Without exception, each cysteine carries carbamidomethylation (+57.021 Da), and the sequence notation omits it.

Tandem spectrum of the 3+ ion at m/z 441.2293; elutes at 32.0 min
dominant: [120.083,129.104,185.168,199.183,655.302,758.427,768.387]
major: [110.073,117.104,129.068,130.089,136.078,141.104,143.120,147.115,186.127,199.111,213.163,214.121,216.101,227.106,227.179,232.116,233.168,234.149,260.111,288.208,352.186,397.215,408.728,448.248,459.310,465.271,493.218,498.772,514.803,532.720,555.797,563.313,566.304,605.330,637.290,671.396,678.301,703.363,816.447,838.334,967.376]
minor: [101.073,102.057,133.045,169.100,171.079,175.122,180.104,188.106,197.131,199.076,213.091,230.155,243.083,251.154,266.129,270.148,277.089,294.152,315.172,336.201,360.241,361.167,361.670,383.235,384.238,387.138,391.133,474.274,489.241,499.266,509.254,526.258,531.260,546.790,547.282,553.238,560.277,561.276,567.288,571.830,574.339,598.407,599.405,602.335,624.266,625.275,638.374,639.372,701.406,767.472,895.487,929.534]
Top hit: FLM(+15.99)ENPDVGRK
Estimated confidence: almost certain, 99%
PTMs: oxidation on M3
Formula: C57H92N16O18S
Calculated mass: 1320.6496 Da
Explained intensity: 19%
Taxon: Brochothrix thermosphacta
Order not shown by the fragments: F1-L2, M3-N5, G9-R10
Peak labels: 129.104 y1-H2O; 120.083 imm F; 147.115 y1; 233.168 a2; 130.089 y1-NH3; 459.310 y4; 671.396 y6; 360.241 y3; 336.201 y6²⁺; 531.260 y9²⁺; 574.339 y5; 499.266 y9-CH4SO²⁺; 102.057 imm E

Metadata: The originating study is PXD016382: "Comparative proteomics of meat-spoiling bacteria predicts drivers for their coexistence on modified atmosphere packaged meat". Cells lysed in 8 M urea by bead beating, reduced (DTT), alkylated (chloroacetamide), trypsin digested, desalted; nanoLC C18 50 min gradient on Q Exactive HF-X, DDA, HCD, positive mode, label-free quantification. Digestion protease: trypsin. Acquired on Q Exactive HF-X with HCD.